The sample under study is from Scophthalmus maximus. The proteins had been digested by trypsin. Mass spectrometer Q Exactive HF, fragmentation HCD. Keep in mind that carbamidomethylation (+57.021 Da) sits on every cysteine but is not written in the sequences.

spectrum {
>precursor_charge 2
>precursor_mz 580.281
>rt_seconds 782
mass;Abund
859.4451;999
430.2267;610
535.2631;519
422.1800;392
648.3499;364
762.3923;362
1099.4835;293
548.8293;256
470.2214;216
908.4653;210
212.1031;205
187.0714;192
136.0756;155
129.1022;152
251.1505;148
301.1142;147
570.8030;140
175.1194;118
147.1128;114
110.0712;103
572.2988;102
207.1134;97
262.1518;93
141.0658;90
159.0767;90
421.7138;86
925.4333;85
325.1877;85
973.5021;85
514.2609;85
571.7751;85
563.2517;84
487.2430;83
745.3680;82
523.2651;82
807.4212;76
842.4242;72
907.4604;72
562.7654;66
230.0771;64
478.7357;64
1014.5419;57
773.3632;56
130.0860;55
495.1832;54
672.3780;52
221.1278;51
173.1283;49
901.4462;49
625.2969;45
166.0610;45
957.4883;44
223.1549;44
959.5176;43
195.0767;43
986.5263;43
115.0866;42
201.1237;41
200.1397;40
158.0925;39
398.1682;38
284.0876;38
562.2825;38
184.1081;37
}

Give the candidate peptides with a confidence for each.
#1 ADNPNLICSR [0.99]

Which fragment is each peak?
859.4451: y7
430.2267: y7^2
535.2631: y4
422.1800: y3
648.3499: y5
762.3923: y6
212.1031: int(NP)
187.0714: b2
301.1142: b3
175.1194: y1
262.1518: y2
159.0767: a2
421.7138: y7-17^2
325.1877: int(PNL)
973.5021: y8
571.7751: p-17^2
487.2430: y8^2
745.3680: y6-17
842.4242: y7-17
230.0771: int(DN)
478.7357: y8-17^2
495.1832: b5-17
625.2969: b6
158.0925: y1-17
398.1682: b4
284.0876: b3-17
184.1081: int(NP-28)